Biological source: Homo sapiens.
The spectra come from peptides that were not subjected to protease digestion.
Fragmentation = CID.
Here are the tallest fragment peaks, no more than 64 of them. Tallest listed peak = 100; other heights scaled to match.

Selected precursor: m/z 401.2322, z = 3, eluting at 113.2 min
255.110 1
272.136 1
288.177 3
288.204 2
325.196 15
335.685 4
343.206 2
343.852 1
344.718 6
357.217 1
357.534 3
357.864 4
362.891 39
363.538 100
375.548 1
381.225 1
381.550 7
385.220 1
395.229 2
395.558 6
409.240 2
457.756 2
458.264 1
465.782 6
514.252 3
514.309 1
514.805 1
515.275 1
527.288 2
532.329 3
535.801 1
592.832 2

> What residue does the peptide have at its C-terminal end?
Leucine or isoleucine, i.e. L/I.

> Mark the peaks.
y2 288.204 | y4 532.329 | y5^2 344.718 | y6^2 409.240 | y7^2 465.782 | y8^3 362.891 | b2 272.136 | b3 385.220 | b5^2 335.685 | b8^2 535.801 | b2-17 255.110 | b8-17^2 527.288 | precursor-18^3 395.229 | precursor-17^3 395.558

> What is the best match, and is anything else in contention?
DRIERMLRL
Posterior probability: 0.99